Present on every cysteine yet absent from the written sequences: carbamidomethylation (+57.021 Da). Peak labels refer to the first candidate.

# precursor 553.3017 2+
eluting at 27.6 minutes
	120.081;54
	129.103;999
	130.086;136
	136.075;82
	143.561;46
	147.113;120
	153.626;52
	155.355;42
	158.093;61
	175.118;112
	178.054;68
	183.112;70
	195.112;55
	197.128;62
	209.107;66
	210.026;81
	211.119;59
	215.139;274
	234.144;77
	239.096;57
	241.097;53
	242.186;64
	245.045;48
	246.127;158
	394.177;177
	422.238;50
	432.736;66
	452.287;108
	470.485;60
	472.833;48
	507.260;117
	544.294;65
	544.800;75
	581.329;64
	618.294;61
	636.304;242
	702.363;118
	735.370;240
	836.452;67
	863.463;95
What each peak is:
147.113 y1
234.144 y2
394.177 y3
507.260 y4
636.304 y5
735.370 y6
863.463 y7
129.103 y1-H2O
130.086 y1-NH3
618.294 y5-H2O
452.287 b4-H2O
581.329 b5-H2O
215.139 a2
544.294 precursor-H2O²⁺
544.800 precursor-H2O²⁺ 13C
Ranked matches:
#1 ELKVEICSK (almost certain, 99%)
Mass error: +3.6 ppm
Intensity explained: 63%
Cleavages seen: 7 of 8
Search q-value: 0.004

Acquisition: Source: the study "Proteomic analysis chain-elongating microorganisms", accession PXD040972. Digest: trypsin. Instrument: Q Exactive; fragmentation: HCD.